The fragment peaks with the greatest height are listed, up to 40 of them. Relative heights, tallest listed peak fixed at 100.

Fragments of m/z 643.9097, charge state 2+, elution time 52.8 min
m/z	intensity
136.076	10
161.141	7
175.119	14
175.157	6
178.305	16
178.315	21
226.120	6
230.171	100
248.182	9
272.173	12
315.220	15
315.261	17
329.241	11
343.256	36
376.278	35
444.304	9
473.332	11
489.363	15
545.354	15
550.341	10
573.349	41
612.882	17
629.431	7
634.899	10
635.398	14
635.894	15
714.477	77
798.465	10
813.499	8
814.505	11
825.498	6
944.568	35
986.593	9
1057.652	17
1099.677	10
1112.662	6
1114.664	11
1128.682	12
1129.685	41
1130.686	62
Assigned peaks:
mz,ion
376.278,y(1)
489.363,y(2)
714.477,y(4)
944.568,y(6)
343.256,b(1)
444.304,b(2)
573.349,b(3)
798.465,b(5)
315.261,a(1)
545.354,a(3)
635.398,precursor-NH3²⁺
226.120,int PQ
230.171,whole tag
635.894,precursor-NH3²⁺ iso1
Interpretation: (+229.16)-LTEPQLK(+229.16) - 95%
Mods: a TMT 6/10/11-plex tag on the N-terminus and a TMT 6/10/11-plex tag on K7; Chemical formula: C53[13C]8H105N11[15N]2O16; Precursor error: +2.9 ppm; Intensity explained: 54%; Bonds covered: 5 of 6; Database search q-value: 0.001; Protein match: Glutamyl-tRNA(Gln) amidotransferase subunit A, chloroplastic/mitochondrial (GATA, Q9LI77); Location: 73-79; Measured neutral mass: 1285.805 Da; Order taken from the database: P4-Q5

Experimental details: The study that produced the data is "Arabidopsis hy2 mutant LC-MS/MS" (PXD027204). The sample derives from Arabidopsis thaliana. Sample conditions: strain: Col-4; material: seedlings; genotype: wild type; medium: half-strength Murashige and Skoog, 1% sucrose, agar; fraction: 5. Digestion enzyme: trypsin. The spectra come from Orbitrap Fusion Lumos, and fragmentation was by HCD.